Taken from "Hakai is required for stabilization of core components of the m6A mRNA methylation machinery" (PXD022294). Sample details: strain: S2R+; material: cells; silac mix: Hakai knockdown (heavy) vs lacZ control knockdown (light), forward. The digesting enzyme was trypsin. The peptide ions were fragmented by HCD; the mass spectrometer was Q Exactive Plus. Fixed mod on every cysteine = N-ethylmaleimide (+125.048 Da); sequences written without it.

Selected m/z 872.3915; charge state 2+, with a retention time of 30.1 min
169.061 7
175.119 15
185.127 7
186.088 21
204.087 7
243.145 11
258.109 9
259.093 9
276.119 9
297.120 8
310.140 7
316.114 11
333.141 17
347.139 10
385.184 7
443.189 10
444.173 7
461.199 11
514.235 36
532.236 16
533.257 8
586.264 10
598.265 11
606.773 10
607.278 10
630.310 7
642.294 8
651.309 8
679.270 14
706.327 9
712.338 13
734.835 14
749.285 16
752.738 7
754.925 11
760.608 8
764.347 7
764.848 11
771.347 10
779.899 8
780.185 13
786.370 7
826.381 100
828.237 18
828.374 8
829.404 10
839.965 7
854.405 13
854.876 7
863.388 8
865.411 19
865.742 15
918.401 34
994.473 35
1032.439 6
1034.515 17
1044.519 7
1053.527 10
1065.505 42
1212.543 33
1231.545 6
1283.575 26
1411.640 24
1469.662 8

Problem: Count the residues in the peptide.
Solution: It has 17 residues.

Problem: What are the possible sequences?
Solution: RGGNEPTNPAAM[+15.9949]AQGQE, near certain

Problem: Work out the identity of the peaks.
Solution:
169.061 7 unassigned
175.119 15 unassigned
185.127 7 unassigned
186.088 21 internal-QG
204.087 7 unassigned
243.145 11 unassigned
258.109 9 y2-H2O
259.093 9 y2-NH3
276.119 9 y2
297.120 8 unassigned
310.140 7 unassigned
316.114 11 y3-NH3
333.141 17 y3
347.139 10 internal-M[+15.9949]AQ
385.184 7 internal-AQGQ
443.189 10 y4-H2O
444.173 7 y4-NH3
461.199 11 y4
514.235 36 b5
532.236 16 y5
533.257 8 b11^2
586.264 10 internal-PAAM[+15.9949]AQ
598.265 11 b12-NH3^2
606.773 10 b12^2
607.278 10 b12^2 isotope
630.310 7 unassigned
642.294 8 b13^2
651.309 8 unassigned
679.270 14 y6
706.327 9 b14^2
712.338 13 b7
734.835 14 b15^2
749.285 16 unassigned
752.738 7 unassigned
754.925 11 unassigned
760.608 8 unassigned
764.347 7 unassigned
764.848 11 unassigned
771.347 10 unassigned
779.899 8 unassigned
780.185 13 unassigned
786.370 7 unassigned
826.381 100 b8
828.237 18 unassigned
828.374 8 unassigned
829.404 10 unassigned
839.965 7 unassigned
854.405 13 y9-CH4SO
854.876 7 unassigned
863.388 8 prec-H2O^2
865.411 19 unassigned
865.742 15 unassigned
918.401 34 y9
994.473 35 b10
1032.439 6 y10
1034.515 17 unassigned
1044.519 7 unassigned
1053.527 10 unassigned
1065.505 42 b11
1212.543 33 b12
1231.545 6 unassigned
1283.575 26 b13
1411.640 24 b14
1469.662 8 unassigned

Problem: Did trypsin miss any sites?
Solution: The missed-cleavage count is 1, with no cut after R1.

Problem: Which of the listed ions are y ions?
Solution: y2, y3, y4, y5, y6, y9 and y10.

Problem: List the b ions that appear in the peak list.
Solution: b5, b7, b8, b10, b11, b12, b13, b14 and b15.

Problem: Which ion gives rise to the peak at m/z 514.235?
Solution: Identity of m/z 514.235: b5 - the first 5 residues (RGGNE), charge 1+.